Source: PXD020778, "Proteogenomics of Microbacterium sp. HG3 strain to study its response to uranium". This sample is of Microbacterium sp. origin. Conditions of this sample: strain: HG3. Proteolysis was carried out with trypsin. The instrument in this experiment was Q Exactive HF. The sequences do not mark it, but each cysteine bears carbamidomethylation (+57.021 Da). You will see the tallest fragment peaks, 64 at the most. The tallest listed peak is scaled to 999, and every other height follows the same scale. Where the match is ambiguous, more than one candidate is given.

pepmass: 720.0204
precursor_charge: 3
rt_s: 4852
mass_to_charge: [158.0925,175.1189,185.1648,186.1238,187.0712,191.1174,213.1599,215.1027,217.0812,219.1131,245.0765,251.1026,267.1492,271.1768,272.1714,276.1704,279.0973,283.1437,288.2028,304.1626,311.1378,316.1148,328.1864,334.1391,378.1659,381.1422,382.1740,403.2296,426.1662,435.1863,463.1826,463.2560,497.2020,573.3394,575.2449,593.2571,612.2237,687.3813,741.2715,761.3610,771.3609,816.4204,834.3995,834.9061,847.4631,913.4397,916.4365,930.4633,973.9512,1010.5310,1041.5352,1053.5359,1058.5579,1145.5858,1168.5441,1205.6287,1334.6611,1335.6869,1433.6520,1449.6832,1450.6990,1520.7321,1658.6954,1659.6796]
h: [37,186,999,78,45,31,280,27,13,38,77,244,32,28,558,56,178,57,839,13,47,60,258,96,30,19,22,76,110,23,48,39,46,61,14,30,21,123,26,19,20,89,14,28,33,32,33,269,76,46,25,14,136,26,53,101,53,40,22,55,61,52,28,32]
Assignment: LVDYFADEFKNENGIDLR [confident, 99%]
Modifications: none; Molecular formula: C97H144N24O32; Precursor mass error: +0.7 ppm; Bonds covered: 15 of 17; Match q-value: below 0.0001; Measured neutral mass: 2157.039 Da; Residues whose order the peaks leave open: L1-V2, G14-I15
Identified fragments:
185.1648,a2
288.2028,y2
213.1599,b2
930.4633,y8
328.1864,b3
251.1026,internal DY-CO
175.1189,y1
279.0973,internal DY
1058.5579,y9
687.3813,y6
426.1662,internal DYF
1205.6287,y10
334.1391,internal FAD
816.4204,y7
245.0765,internal DE
403.2296,y3
1450.6990,y12 M+1
573.3394,y5
316.1148,internal ADE
283.1437,internal YF-CO
276.1704,internal FK
1449.6832,y12
1334.6611,y11
1520.7321,y13
463.1826,internal FADE
311.1378,internal YF
497.2020,internal DYFA
187.0712,internal AD
219.1131,internal FA
158.0925,y1-NH3
913.4397,y8-NH3
191.1174,internal FA-CO
378.1659,internal VDY
271.1768,y2-NH3
834.9061,y14(2+) M+1
215.1027,internal VD
1041.5352,y9-NH3
382.1740,internal YFA
834.3995,y14(2+)
217.0812,internal DE-CO